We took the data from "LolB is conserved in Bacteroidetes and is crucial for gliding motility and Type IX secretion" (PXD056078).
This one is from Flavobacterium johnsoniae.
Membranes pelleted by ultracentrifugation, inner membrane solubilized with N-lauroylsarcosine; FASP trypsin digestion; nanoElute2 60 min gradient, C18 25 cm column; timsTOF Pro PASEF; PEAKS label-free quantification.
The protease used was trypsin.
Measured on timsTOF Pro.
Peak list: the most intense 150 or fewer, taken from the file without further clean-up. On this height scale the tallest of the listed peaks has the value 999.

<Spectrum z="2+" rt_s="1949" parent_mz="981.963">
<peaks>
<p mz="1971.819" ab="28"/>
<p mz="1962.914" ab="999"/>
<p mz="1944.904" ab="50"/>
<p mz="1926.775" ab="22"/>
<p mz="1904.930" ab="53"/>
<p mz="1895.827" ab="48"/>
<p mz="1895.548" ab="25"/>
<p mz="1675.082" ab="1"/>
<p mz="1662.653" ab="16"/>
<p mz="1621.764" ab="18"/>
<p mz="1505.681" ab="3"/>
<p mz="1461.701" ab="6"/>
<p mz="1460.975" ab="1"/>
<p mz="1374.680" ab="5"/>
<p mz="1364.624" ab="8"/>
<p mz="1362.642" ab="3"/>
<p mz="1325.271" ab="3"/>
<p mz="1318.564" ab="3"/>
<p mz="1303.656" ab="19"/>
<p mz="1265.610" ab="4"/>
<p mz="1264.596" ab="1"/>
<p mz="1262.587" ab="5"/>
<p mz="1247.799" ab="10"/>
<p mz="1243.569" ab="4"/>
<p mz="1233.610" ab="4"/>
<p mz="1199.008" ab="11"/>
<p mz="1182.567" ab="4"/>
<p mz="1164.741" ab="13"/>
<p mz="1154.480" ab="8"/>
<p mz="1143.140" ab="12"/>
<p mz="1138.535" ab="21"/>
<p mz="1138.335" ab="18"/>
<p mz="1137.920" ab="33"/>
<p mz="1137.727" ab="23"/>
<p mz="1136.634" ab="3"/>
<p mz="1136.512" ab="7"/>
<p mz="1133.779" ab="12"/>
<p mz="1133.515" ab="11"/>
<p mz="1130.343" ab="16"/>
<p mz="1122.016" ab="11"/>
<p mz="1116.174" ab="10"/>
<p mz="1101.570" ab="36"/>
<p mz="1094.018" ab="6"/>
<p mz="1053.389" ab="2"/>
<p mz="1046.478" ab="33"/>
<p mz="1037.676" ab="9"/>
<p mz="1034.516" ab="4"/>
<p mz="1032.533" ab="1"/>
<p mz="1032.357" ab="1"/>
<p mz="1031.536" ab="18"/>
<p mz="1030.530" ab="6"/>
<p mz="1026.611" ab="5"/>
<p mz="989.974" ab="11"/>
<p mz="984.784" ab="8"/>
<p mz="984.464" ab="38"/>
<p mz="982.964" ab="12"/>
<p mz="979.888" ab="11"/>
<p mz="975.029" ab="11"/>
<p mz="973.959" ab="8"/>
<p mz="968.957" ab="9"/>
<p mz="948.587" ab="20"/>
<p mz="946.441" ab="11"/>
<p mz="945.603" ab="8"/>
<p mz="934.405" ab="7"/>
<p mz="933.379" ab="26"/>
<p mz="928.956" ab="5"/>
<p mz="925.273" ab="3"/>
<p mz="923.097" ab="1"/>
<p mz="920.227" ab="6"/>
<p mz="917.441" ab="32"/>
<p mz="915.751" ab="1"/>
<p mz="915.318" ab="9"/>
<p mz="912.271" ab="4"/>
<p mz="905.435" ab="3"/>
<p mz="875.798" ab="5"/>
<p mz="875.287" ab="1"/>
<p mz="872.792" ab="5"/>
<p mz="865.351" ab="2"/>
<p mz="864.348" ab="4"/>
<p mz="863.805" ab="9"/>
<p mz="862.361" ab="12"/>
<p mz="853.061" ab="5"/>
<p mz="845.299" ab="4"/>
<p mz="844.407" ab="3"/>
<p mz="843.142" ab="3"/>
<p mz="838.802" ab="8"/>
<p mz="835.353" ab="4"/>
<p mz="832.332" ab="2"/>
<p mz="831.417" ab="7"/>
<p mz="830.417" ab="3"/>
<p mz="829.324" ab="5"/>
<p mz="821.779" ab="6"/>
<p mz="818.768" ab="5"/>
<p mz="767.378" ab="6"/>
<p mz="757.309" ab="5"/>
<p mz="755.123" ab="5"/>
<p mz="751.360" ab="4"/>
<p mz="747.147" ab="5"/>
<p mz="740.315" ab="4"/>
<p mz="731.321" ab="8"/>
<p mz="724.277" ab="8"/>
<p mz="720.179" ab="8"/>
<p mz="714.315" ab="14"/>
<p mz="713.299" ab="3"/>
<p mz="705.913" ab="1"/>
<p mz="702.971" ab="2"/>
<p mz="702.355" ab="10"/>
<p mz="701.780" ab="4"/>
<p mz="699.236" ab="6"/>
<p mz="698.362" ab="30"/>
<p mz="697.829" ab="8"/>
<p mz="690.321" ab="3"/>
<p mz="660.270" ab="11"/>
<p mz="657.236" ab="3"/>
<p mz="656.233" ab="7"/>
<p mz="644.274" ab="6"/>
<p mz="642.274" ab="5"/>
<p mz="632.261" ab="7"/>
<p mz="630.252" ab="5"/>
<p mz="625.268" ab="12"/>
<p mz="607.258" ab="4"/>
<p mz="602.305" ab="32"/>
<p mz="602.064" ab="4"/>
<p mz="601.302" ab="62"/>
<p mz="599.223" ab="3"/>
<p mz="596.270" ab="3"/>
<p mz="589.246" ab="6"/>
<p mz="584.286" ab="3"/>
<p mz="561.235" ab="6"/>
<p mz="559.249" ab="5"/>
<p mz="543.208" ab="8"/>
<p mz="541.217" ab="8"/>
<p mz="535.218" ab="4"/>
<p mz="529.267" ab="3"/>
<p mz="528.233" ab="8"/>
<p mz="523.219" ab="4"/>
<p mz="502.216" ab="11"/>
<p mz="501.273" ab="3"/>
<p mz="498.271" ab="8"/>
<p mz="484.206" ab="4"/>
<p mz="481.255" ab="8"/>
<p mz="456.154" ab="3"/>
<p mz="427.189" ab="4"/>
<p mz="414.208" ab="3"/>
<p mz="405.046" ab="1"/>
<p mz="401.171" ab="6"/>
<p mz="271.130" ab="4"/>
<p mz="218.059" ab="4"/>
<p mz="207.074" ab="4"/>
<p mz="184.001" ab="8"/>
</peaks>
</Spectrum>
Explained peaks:
601.302,y6
702.355,y7 +T
830.417,y8 +Q
917.441,y9 +S
1030.530,y10 +I
1101.570,y11 +A
1303.656,y13 +AM
1374.680,y14 +A
1461.701,y15 +S
502.216,b5
589.246,b6 +S
731.321,b8 +AA
862.361,b9 +M
1046.478,b11 +AI
1133.515,b12 +S
1362.642,b14 +QT
584.286,y6-NH3
484.206,b5-H2O
642.274,b7-H2O
713.299,b8-H2O
1243.569,b13-H2O
1962.914,prec
602.305,y6 iso1
Call: TN[+0.9840]GVESAAMAISQTPGSNAR [80%]
Measured neutral mass: 1961.911 Da